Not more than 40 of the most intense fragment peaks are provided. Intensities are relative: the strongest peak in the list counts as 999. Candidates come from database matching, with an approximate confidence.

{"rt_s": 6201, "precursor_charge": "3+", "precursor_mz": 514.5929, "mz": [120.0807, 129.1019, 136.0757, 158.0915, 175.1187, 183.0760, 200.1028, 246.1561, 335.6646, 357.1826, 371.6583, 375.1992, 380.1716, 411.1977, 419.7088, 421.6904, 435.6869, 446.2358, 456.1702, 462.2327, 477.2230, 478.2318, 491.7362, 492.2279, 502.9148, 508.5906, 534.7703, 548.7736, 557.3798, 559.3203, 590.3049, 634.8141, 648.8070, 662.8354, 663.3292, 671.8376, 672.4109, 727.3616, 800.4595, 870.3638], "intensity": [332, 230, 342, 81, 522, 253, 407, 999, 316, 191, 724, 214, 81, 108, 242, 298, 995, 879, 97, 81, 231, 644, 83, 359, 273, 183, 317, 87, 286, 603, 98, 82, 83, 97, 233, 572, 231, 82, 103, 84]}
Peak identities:
m/z 136.0757: imm Y
m/z 158.0915: y1-NH3
m/z 175.1187: y1
m/z 183.0760: b2-NH3
m/z 200.1028: b2
m/z 246.1561: y2
m/z 375.1992: y3
m/z 446.2358: y4
m/z 477.2230: y8^2+
m/z 508.5906: p-H2O^3+
m/z 559.3203: y5
m/z 590.3049: y10^2+
m/z 662.8354: y11-H2O^2+
m/z 663.3292: y11-NH3^2+
m/z 671.8376: y11^2+
m/z 672.4109: y6
m/z 800.4595: y7
m/z 870.3638: b7
Candidates: {"AQYLIDQLLAEAR + a calcium ion in place of two protons (+37.947 Da) (site open)": "probable"}
Source protein: Pyruvate dehydrogenase E1 component (aceE, P0AFG9); Location: 33-45; Taxon: Escherichia coli

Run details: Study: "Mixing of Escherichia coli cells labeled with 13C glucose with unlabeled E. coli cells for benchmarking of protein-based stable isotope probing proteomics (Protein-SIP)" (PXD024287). The analysed material came from Escherichia coli. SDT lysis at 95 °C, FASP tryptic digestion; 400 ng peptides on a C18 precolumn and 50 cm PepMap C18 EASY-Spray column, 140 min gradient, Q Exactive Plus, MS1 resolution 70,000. Recorded for this sample: strain: K-12; material: cell pellet; medium: M9 minimal medium with glucose. The protease here was trypsin. Instrument: Q Exactive Plus; fragmentation: HCD.